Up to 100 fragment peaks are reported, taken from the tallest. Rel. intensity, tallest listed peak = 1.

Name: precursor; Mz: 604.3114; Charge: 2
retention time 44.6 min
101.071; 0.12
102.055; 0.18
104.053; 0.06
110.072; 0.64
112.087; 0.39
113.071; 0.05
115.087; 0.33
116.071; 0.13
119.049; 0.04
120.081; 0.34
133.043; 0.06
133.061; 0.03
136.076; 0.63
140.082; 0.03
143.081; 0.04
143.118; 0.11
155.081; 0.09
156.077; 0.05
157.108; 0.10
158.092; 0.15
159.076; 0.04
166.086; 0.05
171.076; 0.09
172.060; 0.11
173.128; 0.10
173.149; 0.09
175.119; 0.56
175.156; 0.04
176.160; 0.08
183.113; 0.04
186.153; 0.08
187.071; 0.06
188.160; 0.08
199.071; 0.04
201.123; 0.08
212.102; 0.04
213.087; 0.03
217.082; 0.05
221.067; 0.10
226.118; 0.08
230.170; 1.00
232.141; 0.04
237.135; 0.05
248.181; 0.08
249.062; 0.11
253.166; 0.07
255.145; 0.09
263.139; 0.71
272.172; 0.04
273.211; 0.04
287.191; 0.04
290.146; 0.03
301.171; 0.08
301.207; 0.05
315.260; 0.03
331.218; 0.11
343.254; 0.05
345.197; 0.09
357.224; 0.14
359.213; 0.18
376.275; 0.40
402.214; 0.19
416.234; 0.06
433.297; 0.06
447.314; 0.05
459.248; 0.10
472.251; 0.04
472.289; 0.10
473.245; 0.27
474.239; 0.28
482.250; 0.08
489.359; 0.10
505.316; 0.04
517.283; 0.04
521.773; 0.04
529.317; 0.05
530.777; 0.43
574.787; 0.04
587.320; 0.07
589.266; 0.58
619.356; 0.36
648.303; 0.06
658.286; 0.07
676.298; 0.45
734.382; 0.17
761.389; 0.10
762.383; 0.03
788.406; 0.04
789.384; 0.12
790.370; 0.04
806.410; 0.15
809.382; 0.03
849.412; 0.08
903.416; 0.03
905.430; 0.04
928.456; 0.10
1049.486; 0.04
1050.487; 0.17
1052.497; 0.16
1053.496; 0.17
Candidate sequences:
  [+229.1629]-EDDSIRPF (99%)
Modifications: a TMT 6/10/11-plex tag on the N-terminus
Formula: C50[13C]4H83N12[15N]O18
Monoisotopic mass: 1206.6084 Da
Intensity explained: 44%
Bonds covered: 7 of 7
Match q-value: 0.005
Protein match: Epoxide hydrolase 1 (EPHX1, P07099)
Location: 44-51
Neutral mass: 1206.608 Da
Residues whose order the peaks leave open: none
Labelled peaks:
| m/z | ion |
|---|---|
| 230.170 | cleaved tag |
| 263.139 | y2 |
| 589.266 | b3 |
| 676.298 | b4 |
| 112.087 | imm(R-NH3) |
| 619.356 | y5 |
| 120.081 | imm(F) |
| 474.239 | b2 |
| 473.245 | b6++ |
| 402.214 | y3-NH3 |
| 359.213 | b1 |
| 102.055 | imm(E) |
| 734.382 | y6 |
| 357.224 | SIR internal |
| 789.384 | b5 |
| 331.218 | a1 |
| 761.389 | a5 |
| 928.456 | b6-NH3 |
| 849.412 | y7 |
| 658.286 | b4-H2O |
| 648.303 | a4 |
| 166.086 | y1 |
| 521.773 | b7++ |
| 472.251 | DSIR internal |

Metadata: Organism of origin: Homo sapiens. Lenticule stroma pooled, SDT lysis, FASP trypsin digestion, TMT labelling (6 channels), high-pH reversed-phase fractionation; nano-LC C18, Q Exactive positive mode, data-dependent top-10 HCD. Sample conditions: run type: fraction series; material: corneal stroma tissue (surgical lenticule); clinical group: myopia; tmt channels: low myopia (3 pools) and high myopia (3 pools); fraction: fraction 2. Digestion: trypsin. Fragmentation: HCD; instrument: Q Exactive.